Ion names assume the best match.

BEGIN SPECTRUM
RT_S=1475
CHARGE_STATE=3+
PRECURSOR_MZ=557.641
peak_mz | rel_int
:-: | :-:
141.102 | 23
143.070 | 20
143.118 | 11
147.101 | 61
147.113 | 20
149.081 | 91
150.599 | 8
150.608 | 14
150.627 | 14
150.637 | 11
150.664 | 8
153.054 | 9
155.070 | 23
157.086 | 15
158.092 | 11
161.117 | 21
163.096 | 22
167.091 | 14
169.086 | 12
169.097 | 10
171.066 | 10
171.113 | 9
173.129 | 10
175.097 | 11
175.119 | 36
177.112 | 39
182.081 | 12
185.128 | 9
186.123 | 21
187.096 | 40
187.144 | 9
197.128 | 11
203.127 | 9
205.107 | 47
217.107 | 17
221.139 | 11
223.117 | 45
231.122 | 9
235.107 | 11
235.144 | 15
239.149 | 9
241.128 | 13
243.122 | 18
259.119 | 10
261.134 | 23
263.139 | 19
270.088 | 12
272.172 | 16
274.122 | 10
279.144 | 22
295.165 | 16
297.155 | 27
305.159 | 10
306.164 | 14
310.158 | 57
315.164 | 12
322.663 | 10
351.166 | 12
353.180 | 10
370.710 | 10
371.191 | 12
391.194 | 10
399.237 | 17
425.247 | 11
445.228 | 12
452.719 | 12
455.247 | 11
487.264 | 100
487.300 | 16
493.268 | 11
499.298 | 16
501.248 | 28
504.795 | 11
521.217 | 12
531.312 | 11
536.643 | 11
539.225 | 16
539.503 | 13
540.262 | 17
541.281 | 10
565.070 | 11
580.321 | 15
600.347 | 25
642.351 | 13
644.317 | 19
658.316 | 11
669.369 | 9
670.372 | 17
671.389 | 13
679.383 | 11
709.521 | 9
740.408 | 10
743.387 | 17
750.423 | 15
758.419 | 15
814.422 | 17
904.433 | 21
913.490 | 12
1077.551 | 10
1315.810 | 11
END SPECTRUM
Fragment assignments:
ion	m/z
y1+	147.113
y3+	351.166
y6+	644.317
y6++	322.663
y7+	743.387
y8+	814.422
y9+	913.490
b1+	186.123
b5+	671.389
b6+	758.419
y4-NH3++	217.107
y6-CH4SO+	580.321
y7-CH4SO+	679.383
y8-CH4SO+	750.423
b4-NH3+	541.281
b6-H2O+	740.408
b6-H2O++	370.710
Peptide: [+57.0215]-KVLC[+57.0215]LSVAVGHVGM[+15.9949]K (25%); alternatively K[+57.0215]VLC[+57.0215]LSVAVGHVGM[+15.9949]K (15%)
The peaks do not settle the modification site.
Observed mass: 1669.901 Da

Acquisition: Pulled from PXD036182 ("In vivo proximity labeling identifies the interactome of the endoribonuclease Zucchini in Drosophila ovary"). The sample under study is from Drosophila melanogaster. Sample details: material: ovary; extract: streptavidin-enriched biotinylated peptides. Digestion was done with trypsin. Fragmentation was carried out by HCD, with Orbitrap Eclipse as the instrument.